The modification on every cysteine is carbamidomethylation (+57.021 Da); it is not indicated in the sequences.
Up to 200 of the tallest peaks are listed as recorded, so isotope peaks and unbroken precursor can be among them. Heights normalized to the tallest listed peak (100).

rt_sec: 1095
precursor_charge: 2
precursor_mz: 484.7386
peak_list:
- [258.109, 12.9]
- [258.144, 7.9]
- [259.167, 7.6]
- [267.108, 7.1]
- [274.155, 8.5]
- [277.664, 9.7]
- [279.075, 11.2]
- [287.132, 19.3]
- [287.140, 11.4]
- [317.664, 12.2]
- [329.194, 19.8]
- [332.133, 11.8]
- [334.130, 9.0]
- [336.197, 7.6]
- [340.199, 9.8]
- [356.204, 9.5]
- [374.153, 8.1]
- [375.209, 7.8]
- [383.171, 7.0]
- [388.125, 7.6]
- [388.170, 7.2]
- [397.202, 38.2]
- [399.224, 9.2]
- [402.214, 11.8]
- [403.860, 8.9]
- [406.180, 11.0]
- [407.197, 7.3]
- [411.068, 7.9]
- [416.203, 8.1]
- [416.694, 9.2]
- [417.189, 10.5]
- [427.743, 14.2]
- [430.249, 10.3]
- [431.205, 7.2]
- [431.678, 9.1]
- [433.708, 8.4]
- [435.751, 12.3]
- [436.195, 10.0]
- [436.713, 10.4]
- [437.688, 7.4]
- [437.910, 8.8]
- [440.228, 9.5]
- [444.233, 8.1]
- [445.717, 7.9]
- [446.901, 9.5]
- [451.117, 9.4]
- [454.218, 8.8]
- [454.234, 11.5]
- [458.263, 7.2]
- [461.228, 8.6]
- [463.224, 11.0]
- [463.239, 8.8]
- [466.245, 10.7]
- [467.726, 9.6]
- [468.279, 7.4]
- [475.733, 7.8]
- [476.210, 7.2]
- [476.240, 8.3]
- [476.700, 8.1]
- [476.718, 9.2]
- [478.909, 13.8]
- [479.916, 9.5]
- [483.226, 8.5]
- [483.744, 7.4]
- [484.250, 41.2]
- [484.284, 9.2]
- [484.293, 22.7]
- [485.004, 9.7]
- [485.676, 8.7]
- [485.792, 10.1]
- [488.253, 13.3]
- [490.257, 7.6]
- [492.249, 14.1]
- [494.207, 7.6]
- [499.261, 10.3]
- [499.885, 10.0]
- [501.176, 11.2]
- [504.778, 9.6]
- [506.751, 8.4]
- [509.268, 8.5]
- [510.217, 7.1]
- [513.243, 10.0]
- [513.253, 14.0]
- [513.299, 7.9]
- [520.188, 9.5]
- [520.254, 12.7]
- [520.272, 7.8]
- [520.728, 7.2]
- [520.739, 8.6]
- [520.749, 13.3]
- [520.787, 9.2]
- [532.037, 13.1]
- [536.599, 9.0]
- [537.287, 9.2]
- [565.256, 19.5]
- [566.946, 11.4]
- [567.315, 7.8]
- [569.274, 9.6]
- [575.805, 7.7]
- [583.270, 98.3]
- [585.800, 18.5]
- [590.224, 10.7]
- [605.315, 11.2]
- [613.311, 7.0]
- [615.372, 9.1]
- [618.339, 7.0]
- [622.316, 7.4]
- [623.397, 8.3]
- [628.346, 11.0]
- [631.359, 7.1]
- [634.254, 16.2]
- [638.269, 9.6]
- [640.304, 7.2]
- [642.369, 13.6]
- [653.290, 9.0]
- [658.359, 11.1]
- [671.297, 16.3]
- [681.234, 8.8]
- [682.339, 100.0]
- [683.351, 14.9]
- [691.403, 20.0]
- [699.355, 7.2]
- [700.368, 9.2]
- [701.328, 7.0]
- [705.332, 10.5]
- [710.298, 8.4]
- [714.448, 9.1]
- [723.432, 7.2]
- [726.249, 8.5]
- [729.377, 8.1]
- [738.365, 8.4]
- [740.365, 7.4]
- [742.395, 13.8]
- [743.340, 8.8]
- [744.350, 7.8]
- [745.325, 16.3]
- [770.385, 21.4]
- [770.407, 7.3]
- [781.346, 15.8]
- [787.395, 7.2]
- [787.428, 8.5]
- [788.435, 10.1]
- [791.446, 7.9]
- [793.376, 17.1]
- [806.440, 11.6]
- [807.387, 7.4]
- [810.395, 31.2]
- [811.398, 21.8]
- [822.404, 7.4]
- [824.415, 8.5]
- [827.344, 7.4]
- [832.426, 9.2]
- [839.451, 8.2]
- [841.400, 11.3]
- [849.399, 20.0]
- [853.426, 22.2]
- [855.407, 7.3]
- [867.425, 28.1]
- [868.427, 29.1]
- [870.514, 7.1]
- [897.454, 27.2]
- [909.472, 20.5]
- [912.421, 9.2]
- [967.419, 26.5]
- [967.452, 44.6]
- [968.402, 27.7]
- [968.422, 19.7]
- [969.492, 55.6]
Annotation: y5 = 583.270, y6 = 682.339, y7 = 810.395, y8 = 867.425, b3 = 287.132, y5-H2O = 565.256, y7-NH3 = 793.376, y8-H2O = 849.399, p-H2O++ = 475.733, int. VAS = 258.144, y7 13C = 811.398, y8 13C = 868.427
What it could be:
- TGQVASYDK, almost certain, 98%
Modified residues: none
Calculated mass: 967.4611 Da
Share of listed intensity explained: 19%
Order taken from the database: A5-K9

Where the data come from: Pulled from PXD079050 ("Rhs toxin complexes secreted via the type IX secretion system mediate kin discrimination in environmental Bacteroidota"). The biological source of the sample is Chryseobacterium nematophagum. Sample details: material: culture supernatant (secreted proteins); time: overnight culture; extract: TCA precipitation. Proteins were cut into peptides with trypsin. Data acquired on timsTOF HT.